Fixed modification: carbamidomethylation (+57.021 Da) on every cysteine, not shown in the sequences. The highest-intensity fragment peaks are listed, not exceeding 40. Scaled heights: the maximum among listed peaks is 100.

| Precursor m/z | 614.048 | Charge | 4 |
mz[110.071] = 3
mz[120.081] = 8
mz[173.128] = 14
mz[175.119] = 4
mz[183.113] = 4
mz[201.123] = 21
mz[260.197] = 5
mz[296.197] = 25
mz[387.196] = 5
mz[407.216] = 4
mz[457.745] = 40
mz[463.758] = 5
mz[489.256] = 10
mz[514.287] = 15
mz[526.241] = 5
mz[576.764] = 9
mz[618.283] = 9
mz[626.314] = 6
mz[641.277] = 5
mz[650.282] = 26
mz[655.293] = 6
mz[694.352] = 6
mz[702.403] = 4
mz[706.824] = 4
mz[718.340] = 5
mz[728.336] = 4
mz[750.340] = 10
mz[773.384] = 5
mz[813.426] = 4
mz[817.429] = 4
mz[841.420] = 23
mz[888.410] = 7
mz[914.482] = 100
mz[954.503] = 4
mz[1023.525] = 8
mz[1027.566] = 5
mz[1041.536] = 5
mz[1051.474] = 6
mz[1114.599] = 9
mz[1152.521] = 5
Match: ISQHLDFISIM(ox)TYDFHGAWR (confidence 0.99)
Modifications: oxidation on M11 | Molecular formula: C113H161N29O31S | Monoisotopic mass: 2452.1634 Da | Share of listed intensity explained: 50% | Bond coverage: 13 of 19 | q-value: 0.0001 | Species: Homo sapiens | Order not fixed by the main ion series: I1-S2, Q3-D6, G17-W19
Interpreted peaks: 175.119 -> y1, 489.256 -> y4, 626.314 -> y5, 773.384 -> y6, 387.196 -> y6^2, 888.410 -> y7, 1051.474 -> y8, 526.241 -> y8^2, 1152.521 -> y9, 576.764 -> y9^2, 650.282 -> y10^2, 706.824 -> y11^2, 750.340 -> y12^2, 201.123 -> b2, 694.352 -> b6, 841.420 -> b7, 954.503 -> b8, 1041.536 -> b9, 618.283 -> y10-64^2, 641.277 -> y10-18^2, 718.340 -> y12-64^2, 183.113 -> b2-18, 1023.525 -> b9-18, 173.128 -> a2, 813.426 -> a7, 110.071 -> immonium H, 120.081 -> immonium F
Likely also present: ISIPDVDLDLK, charge 2, m/z 614.34; its peaks: 260.197 -> y2, 702.403 -> y6, 817.429 -> y7, 914.482 -> y8, 1027.566 -> y9, 1114.599 -> y10

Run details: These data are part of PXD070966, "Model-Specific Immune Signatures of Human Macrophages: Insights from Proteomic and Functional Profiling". The material is from Homo sapiens. The study compares the proteomes of primary human blood monocyte-derived macrophages with the macrophage-like cell line models THP-1 and BLaER1. Cells were left untreated or stimulated with IFN-gamma or IL-4 for 6, 24 or 48 hours and analysed by label-free proteomics alongside metabolic assays. These runs are primary macrophages from one donor, IFN-gamma-stimulated or untreated at 48 hours. The sample: material: PBMC-derived macrophages; treatment: IFN-gamma; dose: 10 ng/mL; time: 48 h; medium: RPMI-1640 with 5% human serum and M-CSF. Proteins were proteolysed with trypsin. Spectra from Orbitrap Exploris 480, fragmentation method HCD.